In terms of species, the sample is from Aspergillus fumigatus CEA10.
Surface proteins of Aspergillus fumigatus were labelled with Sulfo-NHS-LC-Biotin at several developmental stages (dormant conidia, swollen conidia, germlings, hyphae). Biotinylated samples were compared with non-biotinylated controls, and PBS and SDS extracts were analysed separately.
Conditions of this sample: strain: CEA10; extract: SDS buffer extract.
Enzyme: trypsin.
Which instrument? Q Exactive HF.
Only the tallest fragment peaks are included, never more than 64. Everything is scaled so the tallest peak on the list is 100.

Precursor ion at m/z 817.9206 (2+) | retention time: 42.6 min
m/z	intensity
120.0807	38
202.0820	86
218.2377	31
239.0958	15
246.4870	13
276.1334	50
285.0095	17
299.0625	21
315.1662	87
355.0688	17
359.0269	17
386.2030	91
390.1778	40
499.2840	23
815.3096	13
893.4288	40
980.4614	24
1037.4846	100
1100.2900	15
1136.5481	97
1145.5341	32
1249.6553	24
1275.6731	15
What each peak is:
- 893.43: y9
- 980.46: y10
- 1037.48: y11
- 1136.55: y12
- 202.08: b2
- 315.17: b3
- 386.20: b4
- 499.28: b5
Potential peptides:
1. SNIAIVGSGSSTAEVSR [very likely]
Mods: none; Matched intensity: 61%; Cleavages seen: 7 of 16; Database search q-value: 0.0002; Protein: Cytochrome b-c1 complex subunit 2, mitochondrial (KXV57_008996, A0A9P8NFE6); Protein positions: 214-230; Taxon: Aspergillus fumigatus; Observed mass: 1633.827 Da; Stretches of unproven order: S1-N2, G9-R17